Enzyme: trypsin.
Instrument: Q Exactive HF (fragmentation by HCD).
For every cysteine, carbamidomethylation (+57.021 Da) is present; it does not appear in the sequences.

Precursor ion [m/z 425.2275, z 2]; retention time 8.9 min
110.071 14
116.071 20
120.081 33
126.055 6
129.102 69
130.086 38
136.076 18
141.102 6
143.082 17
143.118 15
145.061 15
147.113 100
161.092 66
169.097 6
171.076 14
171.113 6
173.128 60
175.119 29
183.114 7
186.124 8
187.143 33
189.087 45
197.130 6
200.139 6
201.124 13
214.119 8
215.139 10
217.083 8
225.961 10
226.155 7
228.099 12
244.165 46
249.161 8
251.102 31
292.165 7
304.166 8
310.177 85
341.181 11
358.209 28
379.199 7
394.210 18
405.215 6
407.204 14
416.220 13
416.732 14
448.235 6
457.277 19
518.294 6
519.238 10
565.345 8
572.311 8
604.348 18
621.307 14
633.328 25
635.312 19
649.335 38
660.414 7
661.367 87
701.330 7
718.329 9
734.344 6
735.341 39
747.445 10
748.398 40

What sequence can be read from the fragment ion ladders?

A neutral mass of 848.440 Da follows from the precursor at m/z 425.2275 with charge 2+.

Beginning at water plus a proton (19.018), read the y ions from the C-terminus:
y1 147.113: +128.095 = K
y2 244.165: +97.052 = P
y3 358.209: +114.044 = N
y4 457.277: +99.068 = V
y5 604.348: +147.071 = F
y6 661.367: +57.019 = G
y7 748.398: +87.031 = S
Delta mass, final y ion to intact peptide (MH+): 101.05 = T

TSGFVNPK matches; calculated mass 848.439 Da.

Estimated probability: 99%
Peak assignments: immonium F 120.08; y1-H2O 129.10; y1-NH3 130.09; int SG 145.06; y1 147.11; a2 161.09; b2-H2O 171.08; int VN-CO 186.12; b2 189.09; int VN 214.12; y2-H2O 226.16; b3-H2O 228.10; y2 244.17; int GFV 304.17; y3-NH3 341.18; y3 358.21; precursor-H2O++ 416.22; y4 457.28; y5 604.35; y6 661.37; y7 748.40